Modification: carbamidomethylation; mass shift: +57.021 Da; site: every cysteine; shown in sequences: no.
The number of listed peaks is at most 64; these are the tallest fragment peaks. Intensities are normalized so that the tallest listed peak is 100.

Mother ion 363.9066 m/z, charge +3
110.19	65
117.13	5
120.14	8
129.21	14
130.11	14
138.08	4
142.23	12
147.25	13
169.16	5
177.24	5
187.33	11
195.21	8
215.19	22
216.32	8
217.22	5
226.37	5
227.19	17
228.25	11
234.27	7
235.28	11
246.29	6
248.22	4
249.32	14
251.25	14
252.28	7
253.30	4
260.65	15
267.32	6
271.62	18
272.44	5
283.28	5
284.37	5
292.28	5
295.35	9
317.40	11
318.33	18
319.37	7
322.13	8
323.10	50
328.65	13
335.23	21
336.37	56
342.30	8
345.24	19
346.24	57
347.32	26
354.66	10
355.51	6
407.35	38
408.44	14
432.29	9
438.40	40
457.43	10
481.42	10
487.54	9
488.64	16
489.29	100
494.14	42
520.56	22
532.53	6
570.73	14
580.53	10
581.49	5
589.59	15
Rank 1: ITNKLIFLK - high
Mods: none | Formula: C53H92N12O12 | Calculated mass: 1088.6958 Da | Intensity explained: 29% | Cleavages seen: 6 of 8 | Neutral mass: 1088.698 Da | Stretches of unproven order: N3-K4, F7-L8
Peak annotations:
y8++: 489.29
y7++: 438.40
y3+: 407.35
y4+: 520.56
b2+: 215.19
b5+: 570.73
y3+ isotope: 408.44
y1+: 147.25
a2+: 187.33
y5++: 317.40
b4+: 457.43
Imm-F: 120.14

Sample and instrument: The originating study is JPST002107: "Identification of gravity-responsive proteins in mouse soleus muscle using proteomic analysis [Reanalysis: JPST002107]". Sampled organism(s): Mus musculus. Proteins were digested with trypsin. Note that the instrument was LTQ Orbitrap Elite. Fragment masses are of low resolution, good to about 0.5 m/z.